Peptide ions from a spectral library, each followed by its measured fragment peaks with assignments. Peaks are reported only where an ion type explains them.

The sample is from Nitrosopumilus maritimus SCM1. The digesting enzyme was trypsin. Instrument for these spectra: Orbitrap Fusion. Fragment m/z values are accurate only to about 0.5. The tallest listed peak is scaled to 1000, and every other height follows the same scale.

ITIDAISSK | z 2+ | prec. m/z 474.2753
mz:129.11 int:102 [y1-18]
mz:147.12 int:54 [y1]
mz:187.15 int:928 [a2]
mz:197.17 int:126 [b2-18]
mz:215.16 int:528 [b2]
mz:234.24 int:102 [y2]
mz:300.19 int:174 [a3]
mz:310.22 int:47 [b3-18]
mz:321.21 int:378 [y3]
mz:434.30 int:133 [y4]
mz:465.33 int:54 [precursor-18(2+)]
mz:505.40 int:260 [y5]
mz:506.39 int:54 [y5 iso1]
mz:602.34 int:50 [y6-18]
mz:620.41 int:639 [y6]
mz:621.37 int:157 [y6 iso1]
mz:733.48 int:1000 [y7]
mz:734.44 int:492 [y7 iso1]
mz:834.54 int:856 [y8]
mz:835.54 int:380 [y8 iso1]
Probability correct: 0.99

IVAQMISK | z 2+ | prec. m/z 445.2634
mz:129.20 int:191 [y1-18]
mz:147.15 int:114 [y1]
mz:185.19 int:890 [a2]
mz:213.17 int:318 [b2]
mz:217.16 int:104 [y2-17]
mz:234.14 int:184 [y2]
mz:347.28 int:150 [y3]
mz:478.34 int:183 [y4]
mz:606.39 int:120 [y5]
mz:677.43 int:1000 [y6]
mz:678.40 int:425 [y6 iso1]
mz:776.47 int:438 [y7]
mz:777.44 int:169 [y7 iso1]
Probability correct: 0.99

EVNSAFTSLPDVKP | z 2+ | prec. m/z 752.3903
mz:201.13 int:628 [a2]
mz:211.16 int:214 [b2-18]
mz:229.16 int:352 [b2]
mz:244.21 int:698 [y2]
mz:325.21 int:204 [b3-18]
mz:343.27 int:475 [y3]
mz:412.25 int:268 [b4-18]
mz:440.31 int:672 [y4-18]
mz:483.20 int:396 [b5-18]
mz:555.37 int:822 [y5]
mz:556.32 int:212 [y5 iso1]
mz:668.42 int:203 [y6]
mz:732.33 int:177 [b7-17]
mz:755.47 int:372 [y7]
mz:856.53 int:473 [y8]
mz:857.52 int:206 [y8 iso1]
mz:932.54 int:196 [b9-17]
mz:1003.63 int:1000 [y9]
mz:1004.62 int:494 [y9 iso1]
mz:1074.63 int:512 [y10]
mz:1161.61 int:300 [y11 or b11]
mz:1275.67 int:278 [y12]
mz:1276.71 int:210 [y12 iso1]
Probability correct: 0.99

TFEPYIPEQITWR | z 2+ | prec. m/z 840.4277
mz:136.05 int:68 [Y immonium]
mz:221.17 int:215 [a2]
mz:249.14 int:139 [b2]
mz:344.16 int:38 [y2-17]
mz:378.21 int:66 [b3]
mz:457.29 int:45 [b4-18]
mz:462.30 int:36 [y3]
mz:465.28 int:36 [y7(2+)]
mz:475.24 int:35 [b4]
mz:638.32 int:41 [b5]
mz:651.82 int:40 [y10(2+)]
mz:703.47 int:35 [y5]
mz:751.40 int:45 [b6]
mz:832.44 int:46 [y6]
mz:929.54 int:1000 [y7]
mz:930.52 int:279 [y7 iso1]
mz:1042.63 int:117 [y8]
mz:1043.58 int:52 [y8 iso1]
mz:1205.67 int:68 [y9]
mz:1302.72 int:358 [y10]
mz:1303.75 int:203 [y10 iso1]
mz:1431.82 int:44 [y11]
Probability correct: 0.99